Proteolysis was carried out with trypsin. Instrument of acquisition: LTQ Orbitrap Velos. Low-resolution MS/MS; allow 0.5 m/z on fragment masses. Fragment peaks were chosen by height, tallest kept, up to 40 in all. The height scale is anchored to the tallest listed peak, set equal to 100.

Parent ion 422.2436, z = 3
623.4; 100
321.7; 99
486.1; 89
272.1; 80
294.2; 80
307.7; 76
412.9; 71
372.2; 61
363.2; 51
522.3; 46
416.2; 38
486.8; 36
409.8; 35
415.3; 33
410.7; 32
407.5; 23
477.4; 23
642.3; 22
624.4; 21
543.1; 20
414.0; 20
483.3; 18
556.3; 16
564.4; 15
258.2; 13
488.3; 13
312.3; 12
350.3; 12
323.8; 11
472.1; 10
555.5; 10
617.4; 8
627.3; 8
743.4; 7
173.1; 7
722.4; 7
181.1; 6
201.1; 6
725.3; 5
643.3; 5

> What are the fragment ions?
181.1 -> y1+; 272.1 -> a2+ or b4++; 294.2 -> y2+; 312.3 -> y5++; 321.7 -> b5++; 372.2 -> b6++; 416.2 -> precursor-H2O+++; 477.4 -> b8-H2O++; 483.3 -> y8++; 486.1 -> b8++; 522.3 -> y4+; 555.5 -> y9-H2O++; 564.4 -> y9++; 623.4 -> y5+; 624.4 -> y5+ isotope; 642.3 -> b5+; 643.3 -> b5+ isotope; 722.4 -> y6+; 725.3 -> b6-H2O+; 743.4 -> b6+

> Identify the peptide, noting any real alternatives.
HR[Label:13C(6)]NEVTVELR[Label:13C(6)] - secure, 99%

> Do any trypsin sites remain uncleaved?
None present.

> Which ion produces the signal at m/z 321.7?
At m/z 321.7: b5++, corresponding to the first 5 residues (HRNEV), charge 2+.

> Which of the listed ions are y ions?
y1, y2, y4, y5, y6, y8 and y9.